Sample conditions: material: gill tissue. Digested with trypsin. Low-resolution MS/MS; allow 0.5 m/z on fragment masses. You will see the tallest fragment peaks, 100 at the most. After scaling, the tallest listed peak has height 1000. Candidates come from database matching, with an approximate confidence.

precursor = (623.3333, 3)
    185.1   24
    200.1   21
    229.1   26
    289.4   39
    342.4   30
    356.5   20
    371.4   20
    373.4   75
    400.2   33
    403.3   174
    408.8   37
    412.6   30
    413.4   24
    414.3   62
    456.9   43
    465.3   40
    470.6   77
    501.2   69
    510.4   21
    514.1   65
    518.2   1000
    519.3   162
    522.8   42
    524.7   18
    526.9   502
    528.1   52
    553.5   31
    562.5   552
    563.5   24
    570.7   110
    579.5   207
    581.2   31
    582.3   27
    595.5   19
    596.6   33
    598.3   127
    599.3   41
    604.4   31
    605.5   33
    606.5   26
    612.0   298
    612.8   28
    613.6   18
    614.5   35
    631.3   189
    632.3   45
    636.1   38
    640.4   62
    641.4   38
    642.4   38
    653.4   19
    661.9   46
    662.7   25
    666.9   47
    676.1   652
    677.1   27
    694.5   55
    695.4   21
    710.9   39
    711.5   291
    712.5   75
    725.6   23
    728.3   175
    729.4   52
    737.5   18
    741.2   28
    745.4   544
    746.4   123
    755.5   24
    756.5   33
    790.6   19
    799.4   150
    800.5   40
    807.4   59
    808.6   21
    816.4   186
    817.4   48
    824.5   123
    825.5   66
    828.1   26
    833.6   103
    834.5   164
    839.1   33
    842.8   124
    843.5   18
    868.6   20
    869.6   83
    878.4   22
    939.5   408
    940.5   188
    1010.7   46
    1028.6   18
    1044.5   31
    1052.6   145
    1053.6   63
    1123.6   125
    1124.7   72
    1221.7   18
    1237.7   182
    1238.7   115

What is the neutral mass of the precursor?
1866.978 Da, which is the difference m/z − 1.00728 multiplied by 3.

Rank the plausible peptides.
LAGENLILDLANIDNNR, 0.99

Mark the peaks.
{"b2": 185.1, "y3": 403.3, "y8++": 465.3, "y4-NH3": 501.2, "y4": 518.2, "y4 isotope": 519.3, "y9++": 522.8, "b10++": 526.9, "b11++": 562.5, "y10++": 579.5, "b6": 598.3, "b6 isotope": 599.3, "y5": 631.3, "y5 isotope": 632.3, "y11++": 636.1, "b13++": 676.1, "b7": 711.5, "b7 isotope": 712.5, "y6-NH3": 728.3, "y6-NH3 isotope": 729.4, "y6": 745.4, "y6 isotope": 746.4, "y7-NH3": 799.4, "y7-NH3 isotope": 800.5, "y7": 816.4, "y7 isotope": 817.4, "b8": 824.5, "b8 isotope": 825.5, "y15-H2O++": 833.6, "y15++": 842.8, "b9": 939.5, "b9 isotope": 940.5, "y9": 1044.5, "b10": 1052.6, "b10 isotope": 1053.6, "b11": 1123.6, "b11 isotope": 1124.7, "b12": 1237.7, "b12 isotope": 1238.7}

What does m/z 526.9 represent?
The peak at m/z 526.9 is assigned to b10++, which represents the first 10 residues (LAGENLILDL), charge 2+.

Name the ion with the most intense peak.
m/z 518.2 is assigned as y4, that is, the last 4 residues (DNNR), charge 1+.